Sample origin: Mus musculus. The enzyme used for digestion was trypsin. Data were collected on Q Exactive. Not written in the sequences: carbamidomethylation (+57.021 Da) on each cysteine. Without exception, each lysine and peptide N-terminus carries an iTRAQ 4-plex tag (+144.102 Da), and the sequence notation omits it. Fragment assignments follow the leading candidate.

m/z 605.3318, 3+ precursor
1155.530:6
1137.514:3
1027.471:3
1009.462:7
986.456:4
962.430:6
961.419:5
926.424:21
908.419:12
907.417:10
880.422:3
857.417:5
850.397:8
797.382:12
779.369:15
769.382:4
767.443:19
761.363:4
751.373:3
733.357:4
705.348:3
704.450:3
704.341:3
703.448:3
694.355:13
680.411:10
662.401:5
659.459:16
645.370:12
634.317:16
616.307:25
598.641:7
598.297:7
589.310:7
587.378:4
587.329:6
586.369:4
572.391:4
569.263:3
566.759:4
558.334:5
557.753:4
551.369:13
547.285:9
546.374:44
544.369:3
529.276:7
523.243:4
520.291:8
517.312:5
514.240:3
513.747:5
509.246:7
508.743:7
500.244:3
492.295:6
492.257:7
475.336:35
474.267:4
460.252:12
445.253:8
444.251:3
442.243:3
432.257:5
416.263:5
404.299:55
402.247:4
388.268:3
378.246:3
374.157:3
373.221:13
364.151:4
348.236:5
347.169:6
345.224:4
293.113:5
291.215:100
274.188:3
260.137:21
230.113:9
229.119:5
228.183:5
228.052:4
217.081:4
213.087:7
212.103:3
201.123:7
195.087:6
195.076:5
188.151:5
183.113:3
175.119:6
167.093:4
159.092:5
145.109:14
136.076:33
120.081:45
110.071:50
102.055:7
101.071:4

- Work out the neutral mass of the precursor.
  The expression (m/z − 1.00728) × 3 evaluates to 1812.974 Da.

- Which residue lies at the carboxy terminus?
  Lysine (K)

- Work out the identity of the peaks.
  291.215 y1+, 404.299 y2+, 546.374 y4+, 475.336 y3+, 136.076 immonium Y, 616.307 b5-H2O+, 926.424 b7+, 260.137 b1+, 634.317 b5+, 659.459 y5+, 779.369 b6-H2O+, 145.109 tag ion, 460.252 b3+, 797.382 b6+, 908.419 b7-H2O+, 547.285 b4+, 230.113 int TQ, 529.276 b4-H2O+, 1009.462 b8-H2O+, 201.123 int SI, 102.055 immonium E, 347.169 b2+, 1155.530 b9+, 432.257 a3+, 293.113 int YE, 769.382 a6+, 101.071 immonium Q, 442.243 b3-H2O+, 212.103 int TQ-H2O, 183.113 int SI-H2O, 274.188 y1-NH3+, 1027.471 b8+, 1137.514 b9-H2O+

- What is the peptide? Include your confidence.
  * DSISSYETQIAALK, probability 99%

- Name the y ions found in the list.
  y1, y2, y3, y4 and y5.